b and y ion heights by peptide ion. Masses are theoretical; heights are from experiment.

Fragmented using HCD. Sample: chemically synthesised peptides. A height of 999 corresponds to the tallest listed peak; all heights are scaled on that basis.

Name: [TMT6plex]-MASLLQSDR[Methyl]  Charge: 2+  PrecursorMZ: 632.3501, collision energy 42
[189.135, 999] y_1
[304.162, 50] y_2
[361.211, 280] b_1
[391.194, 50] y_3
[432.248, 190] b_2
[519.280, 430] b_3
[632.364, 689] b_4
[745.448, 170] b_5
[832.452, 50] y_7
[873.507, 40] b_6
[903.489, 90] y_8
[1075.566, 30] b_8

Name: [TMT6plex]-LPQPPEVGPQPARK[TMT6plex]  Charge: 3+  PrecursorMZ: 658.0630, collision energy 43
[343.254, 999] b_1
[350.737, 60] y_4++
[376.276, 290] y_1
[440.307, 80] b_2
[463.293, 60] y_6++
[491.803, 120] y_7++
[532.377, 10] y_2
[541.338, 240] y_8++
[568.366, 400] b_3
[603.414, 10] y_3
[605.859, 90] y_9++
[654.385, 490] y_10++
[665.418, 10] b_4
[700.467, 90] y_4
[702.912, 709] y_11++
[815.467, 20] y_13++
[891.514, 40] b_6
[925.578, 70] y_6
[982.600, 130] y_7
[1081.668, 80] y_8
[1210.711, 40] y_9
[1307.763, 120] y_10
[1404.816, 120] y_11

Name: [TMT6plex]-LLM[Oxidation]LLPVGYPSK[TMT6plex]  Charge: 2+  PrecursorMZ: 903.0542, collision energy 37
[343.254, 400] b_1
[376.276, 200] y_1
[456.338, 350] b_2
[463.308, 40] y_2
[488.787, 10] y_7++
[560.361, 999] y_3
[603.374, 260] b_3
[716.458, 280] b_4
[723.424, 140] y_4
[780.445, 360] y_5
[829.542, 270] b_5
[879.514, 70] y_6
[926.595, 10] b_6
[976.567, 999] y_7
[1025.663, 30] b_7
[1082.684, 20] b_8
[1089.651, 140] y_8
[1202.735, 50] y_9
[1245.748, 30] b_9
[1349.770, 10] y_10

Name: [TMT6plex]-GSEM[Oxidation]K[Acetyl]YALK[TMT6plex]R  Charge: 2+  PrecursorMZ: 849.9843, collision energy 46
[175.119, 999] y_1
[287.192, 470] b_1
[374.224, 480] b_2
[503.266, 629] b_3
[532.377, 90] y_2
[645.461, 110] y_3
[716.498, 80] y_4
[879.561, 110] y_5
[1049.667, 90] y_6

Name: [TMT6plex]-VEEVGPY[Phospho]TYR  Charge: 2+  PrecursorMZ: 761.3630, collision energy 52
[175.119, 999] y_1
[329.239, 500] b_1
[338.182, 200] y_2
[439.230, 60] y_3
[458.281, 639] b_2
[587.324, 719] b_3
[686.392, 110] b_4
[743.414, 220] b_5
[779.312, 20] y_5
[836.334, 30] y_6

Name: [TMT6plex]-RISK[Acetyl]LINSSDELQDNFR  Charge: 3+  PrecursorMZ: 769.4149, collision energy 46
[175.119, 629] y_1
[193.639, 150] b_1++
[293.697, 90] b_3++
[322.187, 180] y_2
[378.750, 659] b_4++
[386.271, 210] b_1
[435.292, 350] b_5++
[436.230, 999] y_3
[491.834, 130] b_6++
[548.856, 210] b_7++
[551.257, 210] y_4
[586.387, 949] b_3
[679.316, 180] y_5
[693.401, 230] b_10++
[756.493, 400] b_4
[792.400, 180] y_6
[869.577, 190] b_5
[921.442, 290] y_7
[1036.469, 70] y_8
[1123.501, 80] y_9
[1210.533, 60] y_10

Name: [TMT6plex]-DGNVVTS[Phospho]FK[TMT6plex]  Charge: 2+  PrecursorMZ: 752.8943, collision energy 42
[345.197, 500] b_1
[376.276, 380] y_1
[402.219, 170] b_2
[516.262, 999] b_3
[523.344, 240] y_2
[615.330, 809] b_4
[714.398, 450] b_5
[815.446, 70] b_6

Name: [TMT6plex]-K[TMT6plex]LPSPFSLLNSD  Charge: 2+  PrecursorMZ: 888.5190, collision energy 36
[221.077, 50] y_2
[335.120, 30] y_3
[448.204, 10] y_4
[564.863, 290] b_6++
[587.428, 180] b_1
[608.379, 999] b_7++
[664.921, 689] b_8++
[700.512, 200] b_2
[721.463, 310] b_9++
[778.484, 220] b_10++
[822.000, 40] b_11++
[884.597, 120] b_4
[892.441, 20] y_8
[1128.718, 60] b_6
[1215.750, 80] b_7
[1328.834, 70] b_8
[1441.918, 40] b_9

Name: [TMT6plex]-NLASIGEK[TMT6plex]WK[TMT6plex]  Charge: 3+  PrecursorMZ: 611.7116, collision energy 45
[344.213, 999] b_1
[376.276, 569] y_1
[457.297, 559] b_2
[460.310, 90] y_3++
[524.831, 20] y_4++
[528.334, 500] b_3
[553.342, 90] y_5++
[562.355, 450] y_2
[609.884, 50] y_6++
[615.366, 519] b_4
[653.400, 50] y_7++
[688.919, 60] y_8++
[728.450, 130] b_5
[745.461, 70] y_9++
[785.472, 130] b_6
[914.514, 200] b_7
[919.613, 60] y_3
[1048.656, 20] y_4
[1105.677, 150] y_5
[1218.761, 60] y_6
[1305.793, 60] y_7
[1376.830, 30] y_8